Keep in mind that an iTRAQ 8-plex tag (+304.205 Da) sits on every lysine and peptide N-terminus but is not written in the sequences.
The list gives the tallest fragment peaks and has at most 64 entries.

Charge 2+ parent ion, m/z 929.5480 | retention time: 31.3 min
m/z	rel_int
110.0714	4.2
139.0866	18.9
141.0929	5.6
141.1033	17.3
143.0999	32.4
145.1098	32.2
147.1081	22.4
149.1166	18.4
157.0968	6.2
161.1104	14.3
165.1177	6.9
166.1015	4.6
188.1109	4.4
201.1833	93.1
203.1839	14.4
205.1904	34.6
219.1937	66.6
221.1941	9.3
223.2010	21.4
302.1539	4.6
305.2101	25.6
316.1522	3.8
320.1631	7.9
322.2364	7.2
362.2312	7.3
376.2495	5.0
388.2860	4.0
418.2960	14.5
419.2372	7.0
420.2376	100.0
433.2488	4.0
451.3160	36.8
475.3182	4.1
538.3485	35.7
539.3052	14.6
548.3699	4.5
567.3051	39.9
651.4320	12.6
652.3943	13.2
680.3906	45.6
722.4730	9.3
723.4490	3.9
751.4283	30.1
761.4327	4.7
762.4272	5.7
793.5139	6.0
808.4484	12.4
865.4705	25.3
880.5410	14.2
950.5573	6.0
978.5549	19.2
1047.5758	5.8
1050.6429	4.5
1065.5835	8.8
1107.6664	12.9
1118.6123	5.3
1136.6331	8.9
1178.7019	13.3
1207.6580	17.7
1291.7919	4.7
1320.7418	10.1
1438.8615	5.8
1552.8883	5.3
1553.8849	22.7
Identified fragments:
mz,ion
305.2101,cleaved tag
420.2376,b1+
451.3160,y1+
538.3485,y2+
567.3051,b2+
651.4320,y3+
652.3943,a3+
680.3906,b3+
722.4730,y4+
751.4283,b4+
793.5139,y5+
808.4484,b5+
865.4705,b6+
880.5410,y6+
950.5573,a7+
978.5549,b7+
1047.5758,b8-H2O+
1050.6429,y8+
1065.5835,b8+
1107.6664,y9+
1118.6123,b9-H2O+
1136.6331,b9+
1178.7019,y10+
1207.6580,b10+
1291.7919,y11+
1320.7418,b11+
1438.8615,y12+
Ranked matches: {"DFLAGGISAAISK": "99%"}
Formula: C70[13C]14H140N20[15N]2O24
Bonds covered: 12 of 12
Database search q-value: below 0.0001
Organism: Acanthochromis polyacanthus
Observed mass: 1857.081 Da

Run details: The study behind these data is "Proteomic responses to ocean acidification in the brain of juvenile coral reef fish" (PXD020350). Biological source: Acanthochromis polyacanthus. Digestion enzyme: trypsin. Spectra were acquired on Q Exactive HF.